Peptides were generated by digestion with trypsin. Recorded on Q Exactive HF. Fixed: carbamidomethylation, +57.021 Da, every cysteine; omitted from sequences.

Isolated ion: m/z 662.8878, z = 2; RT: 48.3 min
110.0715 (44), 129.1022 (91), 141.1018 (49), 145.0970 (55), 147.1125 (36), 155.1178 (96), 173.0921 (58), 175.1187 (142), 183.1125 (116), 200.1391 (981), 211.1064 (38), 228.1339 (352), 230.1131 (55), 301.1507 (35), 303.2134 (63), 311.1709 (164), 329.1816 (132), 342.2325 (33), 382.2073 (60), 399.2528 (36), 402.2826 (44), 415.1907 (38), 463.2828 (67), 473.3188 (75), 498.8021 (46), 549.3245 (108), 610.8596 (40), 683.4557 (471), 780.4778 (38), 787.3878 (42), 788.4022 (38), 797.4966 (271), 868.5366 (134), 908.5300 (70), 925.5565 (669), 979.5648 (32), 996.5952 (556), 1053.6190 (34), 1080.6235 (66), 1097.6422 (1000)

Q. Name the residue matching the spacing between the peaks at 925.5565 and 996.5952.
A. Between the peaks lies a gap of 71.0387, matching alanine (A), for which the residue mass is 71.0371.

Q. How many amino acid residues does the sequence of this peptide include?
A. 13 amino acid residues.

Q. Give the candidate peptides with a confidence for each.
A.
1. NITAGANPIAVKR (99%)

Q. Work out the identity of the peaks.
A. y1 (175.1187); y2 (303.2134); y3 (402.2826); y4 (473.3188); y6 (683.4557); y6++ (342.2325); y7 (797.4966); y7++ (399.2528); y8 (868.5366); y9 (925.5565); y9++ (463.2828); y10 (996.5952); y10++ (498.8021); y11 (1097.6422); y11++ (549.3245); b2 (228.1339); b3 (329.1816); y7-NH3 (780.4778); y9-NH3 (908.5300); y10-NH3 (979.5648); y11-NH3 (1080.6235); b2-NH3 (211.1064); b3-H2O (311.1709); b4-H2O (382.2073); a2 (200.1391); int. TA-CO (145.0970); int. TA (173.0921); int. TAG (230.1131); int. TAGA (301.1507)

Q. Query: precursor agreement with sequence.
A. The calculated m/z equals 662.8884; accordingly, the error equals -0.9 ppm.

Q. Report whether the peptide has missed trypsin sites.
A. 1: after K12.